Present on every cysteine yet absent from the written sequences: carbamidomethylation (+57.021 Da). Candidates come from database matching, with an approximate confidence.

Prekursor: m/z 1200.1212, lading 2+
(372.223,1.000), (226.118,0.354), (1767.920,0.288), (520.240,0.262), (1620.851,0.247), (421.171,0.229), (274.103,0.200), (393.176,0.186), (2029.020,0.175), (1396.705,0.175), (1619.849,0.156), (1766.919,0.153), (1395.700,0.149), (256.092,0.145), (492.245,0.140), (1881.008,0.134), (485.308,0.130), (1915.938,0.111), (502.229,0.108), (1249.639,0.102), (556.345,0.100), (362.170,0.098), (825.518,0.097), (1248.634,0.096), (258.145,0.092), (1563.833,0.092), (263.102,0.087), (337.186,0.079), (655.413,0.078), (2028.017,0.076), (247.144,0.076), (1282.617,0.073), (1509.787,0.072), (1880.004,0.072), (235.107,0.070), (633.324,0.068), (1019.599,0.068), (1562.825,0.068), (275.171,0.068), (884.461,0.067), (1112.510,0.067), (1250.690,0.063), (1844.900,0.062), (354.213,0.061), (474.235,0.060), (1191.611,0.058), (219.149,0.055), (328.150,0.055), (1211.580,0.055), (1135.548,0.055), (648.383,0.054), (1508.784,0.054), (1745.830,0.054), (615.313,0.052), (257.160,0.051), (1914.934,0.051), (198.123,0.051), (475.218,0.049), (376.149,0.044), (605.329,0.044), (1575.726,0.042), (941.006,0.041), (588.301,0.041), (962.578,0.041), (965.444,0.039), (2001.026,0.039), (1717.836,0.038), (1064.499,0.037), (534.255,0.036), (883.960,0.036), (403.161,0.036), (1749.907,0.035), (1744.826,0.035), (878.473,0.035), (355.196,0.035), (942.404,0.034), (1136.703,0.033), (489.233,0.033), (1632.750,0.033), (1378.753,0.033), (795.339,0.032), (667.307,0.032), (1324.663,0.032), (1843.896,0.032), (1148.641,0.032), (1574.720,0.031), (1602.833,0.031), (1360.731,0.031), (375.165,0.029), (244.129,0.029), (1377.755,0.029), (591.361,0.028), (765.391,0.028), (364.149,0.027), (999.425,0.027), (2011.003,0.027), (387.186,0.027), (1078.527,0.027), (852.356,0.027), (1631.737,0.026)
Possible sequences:
1. GTDFVIFGGQQTEGHGIVALPQK (high, 99%)
Molecular formula: C108H167N29O33; Precursor mass error: -0.1 ppm; Matched intensity: 76%; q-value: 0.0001; Protein's organism: Acetivibrio thermocellus; Order not fixed by the main ion series: G1-D3, G9-Q10, Q11-T12, Q22-K23
Marked peaks: y3 at 372.223 | int(PQ) at 226.118 | y17+i at 1767.920 | b5 at 520.240 | y16+i at 1620.851 | b4 at 421.171 | b3 at 274.103 | a4 at 393.176 | b20+i at 2029.020 | y16 at 1619.849 | y17 at 1766.919 | b3-H2O at 256.092 | a5 at 492.245 | y18+i at 1881.008 | y4 at 485.308 | b19+i at 1915.938 | b5-H2O at 502.229 | y5 at 556.345 | int(DFV) at 362.170 | y8 at 825.518 | y2-NH3 at 258.145 | y15+i at 1563.833 | int(DF) at 263.102 | y6 at 655.413 | b20 at 2028.017 | int(FV) at 247.144 | y18 at 1880.004 | int(DF-CO) at 235.107 | b6 at 633.324 | y10 at 1019.599 | y15 at 1562.825 | y2 at 275.171 | y17(2+)+i at 884.461 | b18+i at 1844.900 | y3-H2O at 354.213 | precursor-NH3(2+) at 1191.611 | int(FV-CO) at 219.149 | b17+i at 1745.830 | b6-H2O at 615.313 | y2-H2O at 257.160 | b19 at 1914.934 | int(PQ-CO) at 198.123 | a6 at 605.329 | b15+i at 1575.726 | y9 at 962.578 | y17(2+) at 883.960 | b4-H2O at 403.161 | b17 at 1744.826 | y3-NH3 at 355.196 | b16+i at 1632.750 | y13+i at 1378.753 | b18 at 1843.896 | y11 at 1148.641 | b15 at 1574.720 | y16-NH3 at 1602.833 | y13-NH3 at 1360.731 | y13 at 1377.755 | int(TDF) at 364.149 | b20-NH3 at 2011.003 | b16 at 1631.737

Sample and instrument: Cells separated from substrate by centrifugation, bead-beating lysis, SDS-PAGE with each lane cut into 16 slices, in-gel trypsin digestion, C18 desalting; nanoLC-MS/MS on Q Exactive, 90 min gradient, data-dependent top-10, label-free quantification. Sample conditions: organism: SEM1b microbial consortium (Ruminiclostridium thermocellum, Coprothermobacter proteolyticus, Methanothermobacter thermautotrophicus and others); material: cells from culture; medium: spruce cellulose medium; time: 13 h. Proteolytic enzyme: trypsin. Fragmentation was carried out by HCD, with Q Exactive as the instrument.